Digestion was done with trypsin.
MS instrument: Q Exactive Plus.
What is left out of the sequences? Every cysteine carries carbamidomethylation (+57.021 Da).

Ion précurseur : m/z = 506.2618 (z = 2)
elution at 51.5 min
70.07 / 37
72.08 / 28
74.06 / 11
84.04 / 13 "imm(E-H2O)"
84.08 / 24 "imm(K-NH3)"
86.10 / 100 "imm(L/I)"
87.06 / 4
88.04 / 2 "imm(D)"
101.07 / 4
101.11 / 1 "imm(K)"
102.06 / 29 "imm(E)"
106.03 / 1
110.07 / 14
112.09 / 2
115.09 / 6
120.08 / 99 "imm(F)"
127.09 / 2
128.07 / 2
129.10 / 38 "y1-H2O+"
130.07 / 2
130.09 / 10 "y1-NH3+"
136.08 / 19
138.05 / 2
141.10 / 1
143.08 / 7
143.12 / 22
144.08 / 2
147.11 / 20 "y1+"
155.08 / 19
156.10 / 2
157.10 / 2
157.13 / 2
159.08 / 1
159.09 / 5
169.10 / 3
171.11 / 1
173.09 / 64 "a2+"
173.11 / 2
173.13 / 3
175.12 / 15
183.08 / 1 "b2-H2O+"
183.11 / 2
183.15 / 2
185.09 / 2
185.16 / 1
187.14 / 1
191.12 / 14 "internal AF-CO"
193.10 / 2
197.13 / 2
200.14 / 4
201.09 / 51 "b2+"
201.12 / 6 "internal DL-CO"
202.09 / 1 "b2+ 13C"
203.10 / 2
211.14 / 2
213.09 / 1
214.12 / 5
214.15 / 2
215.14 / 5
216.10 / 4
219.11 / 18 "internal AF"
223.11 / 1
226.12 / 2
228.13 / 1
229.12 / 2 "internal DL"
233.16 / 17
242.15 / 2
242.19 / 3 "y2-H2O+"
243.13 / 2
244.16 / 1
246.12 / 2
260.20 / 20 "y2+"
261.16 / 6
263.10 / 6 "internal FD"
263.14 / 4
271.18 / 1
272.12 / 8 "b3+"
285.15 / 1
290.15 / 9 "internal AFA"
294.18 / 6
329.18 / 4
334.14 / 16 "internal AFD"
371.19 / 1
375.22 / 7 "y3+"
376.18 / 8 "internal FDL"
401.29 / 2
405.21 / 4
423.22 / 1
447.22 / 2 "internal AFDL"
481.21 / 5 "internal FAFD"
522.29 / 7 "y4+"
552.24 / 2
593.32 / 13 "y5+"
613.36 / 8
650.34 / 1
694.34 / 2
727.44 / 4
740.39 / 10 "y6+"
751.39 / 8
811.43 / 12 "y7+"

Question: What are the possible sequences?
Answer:
  AEAFAFDLK - near certain